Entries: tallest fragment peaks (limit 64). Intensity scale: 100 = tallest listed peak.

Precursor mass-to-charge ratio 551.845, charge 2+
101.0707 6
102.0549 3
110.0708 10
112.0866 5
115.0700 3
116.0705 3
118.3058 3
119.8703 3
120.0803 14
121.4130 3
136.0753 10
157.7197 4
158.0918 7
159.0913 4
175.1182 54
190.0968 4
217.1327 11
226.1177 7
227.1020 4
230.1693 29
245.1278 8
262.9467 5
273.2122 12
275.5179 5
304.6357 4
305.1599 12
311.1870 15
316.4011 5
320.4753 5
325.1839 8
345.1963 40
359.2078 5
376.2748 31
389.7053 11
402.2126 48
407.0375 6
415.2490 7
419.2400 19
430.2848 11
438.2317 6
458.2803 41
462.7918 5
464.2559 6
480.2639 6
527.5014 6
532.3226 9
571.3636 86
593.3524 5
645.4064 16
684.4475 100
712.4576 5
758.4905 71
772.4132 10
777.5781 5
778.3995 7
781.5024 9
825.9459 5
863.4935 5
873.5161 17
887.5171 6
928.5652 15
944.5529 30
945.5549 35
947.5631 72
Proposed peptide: (+229.16)-DIILPFR (confident)
PTMs: a TMT 6/10/11-plex tag on the N-terminus
Calculated mass: 1101.6749 Da
Explained intensity: 59%
Bonds covered: 6 of 6
Residues the ladder does not order: none
Ions assigned:
* 112.0866 = R-NH3 immonium
* 120.0803 = F immonium
* 158.0918 = y1-NH3
* 175.1182 = y1
* 217.1327 = internal PF-CO
* 230.1693 = whole tag
* 245.1278 = internal PF
* 305.1599 = y2-NH3
* 345.1963 = b1
* 402.2126 = y3-NH3
* 419.2400 = y3
* 430.2848 = a2
* 458.2803 = b2
* 532.3226 = y4
* 571.3636 = b3
* 645.4064 = y5
* 684.4475 = b4
* 758.4905 = y6
* 781.5024 = b5
* 928.5652 = b6

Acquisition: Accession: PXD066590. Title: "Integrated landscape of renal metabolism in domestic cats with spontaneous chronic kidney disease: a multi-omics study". The sample material stems from Felis catus. Sample details: material: kidney medulla. Digestion was done with trypsin. Run on Orbitrap Fusion Lumos.